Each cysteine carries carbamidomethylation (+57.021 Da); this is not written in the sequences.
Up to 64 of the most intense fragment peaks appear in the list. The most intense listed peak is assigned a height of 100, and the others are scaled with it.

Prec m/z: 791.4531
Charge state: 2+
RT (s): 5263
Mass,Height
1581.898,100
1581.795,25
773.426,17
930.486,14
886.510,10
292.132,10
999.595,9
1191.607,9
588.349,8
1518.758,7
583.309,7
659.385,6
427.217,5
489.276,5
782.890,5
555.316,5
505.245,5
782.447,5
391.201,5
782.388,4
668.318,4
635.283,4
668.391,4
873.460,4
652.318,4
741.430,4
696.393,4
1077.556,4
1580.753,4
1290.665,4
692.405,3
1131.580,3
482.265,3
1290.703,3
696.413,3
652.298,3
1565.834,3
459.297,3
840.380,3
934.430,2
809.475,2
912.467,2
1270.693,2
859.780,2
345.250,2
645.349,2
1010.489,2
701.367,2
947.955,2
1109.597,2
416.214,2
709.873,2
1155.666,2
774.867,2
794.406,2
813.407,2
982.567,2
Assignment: TPIDGVLINAVASVGR
Estimated probability: 0.99
Molecular formula: C69H120N20O22
Theoretical neutral mass: 1580.8886 Da
Precursor mass error: +1.9 ppm
Intensity explained: 53%
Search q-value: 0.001
Precursor neutral mass: 1580.892 Da
Cleavage: one end was not made by the enzyme
Residues the ladder does not order: T1-P2, G5-V6, A12-R16
Identified fragments: b4 = 427.217; y5 = 489.276; a6 = 555.316; b6 = 583.309; y6 = 588.349; y7 = 659.385; y14^2+ = 692.405; b7 = 696.393; y8 = 773.426; p-18^2+ = 782.447; b8 = 809.475; y9 = 886.510; y10-17 = 982.567; y10 = 999.595; y12 = 1155.666; y13 = 1270.693; p = 1581.898

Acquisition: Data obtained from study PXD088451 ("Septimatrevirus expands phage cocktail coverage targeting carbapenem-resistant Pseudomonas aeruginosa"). enzyme=trypsin. Spectra from timsTOF HT.